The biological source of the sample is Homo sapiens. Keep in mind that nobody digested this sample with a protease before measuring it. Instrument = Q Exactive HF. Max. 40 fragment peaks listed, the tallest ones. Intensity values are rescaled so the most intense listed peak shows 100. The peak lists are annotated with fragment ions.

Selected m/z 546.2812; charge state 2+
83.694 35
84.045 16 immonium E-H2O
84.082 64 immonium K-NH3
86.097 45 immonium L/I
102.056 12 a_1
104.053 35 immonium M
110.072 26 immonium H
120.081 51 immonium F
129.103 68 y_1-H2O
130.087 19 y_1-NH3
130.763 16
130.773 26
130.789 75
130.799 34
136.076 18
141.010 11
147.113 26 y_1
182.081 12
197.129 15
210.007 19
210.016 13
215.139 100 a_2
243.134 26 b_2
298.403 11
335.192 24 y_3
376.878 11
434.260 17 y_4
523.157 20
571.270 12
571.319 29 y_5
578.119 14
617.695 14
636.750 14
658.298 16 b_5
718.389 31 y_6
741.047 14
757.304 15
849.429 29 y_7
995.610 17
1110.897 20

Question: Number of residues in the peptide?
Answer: Its length is 9 residues.

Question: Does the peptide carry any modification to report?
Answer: No, none.

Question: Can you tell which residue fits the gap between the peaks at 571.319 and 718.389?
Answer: The gap amounts to 147.070; the matching residue is phenylalanine (F) at residue mass 147.068.

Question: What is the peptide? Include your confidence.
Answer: EIMFHVSTK (near certain, 99%)

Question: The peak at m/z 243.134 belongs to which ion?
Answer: mz=243.134; ion=b_2; description=the first 2 residues (EI), charge 1+

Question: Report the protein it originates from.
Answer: Rap1 GTPase-activating protein 1 (RAP1GAP, P47736), residues 263 to 271 (shared; other genes: 1).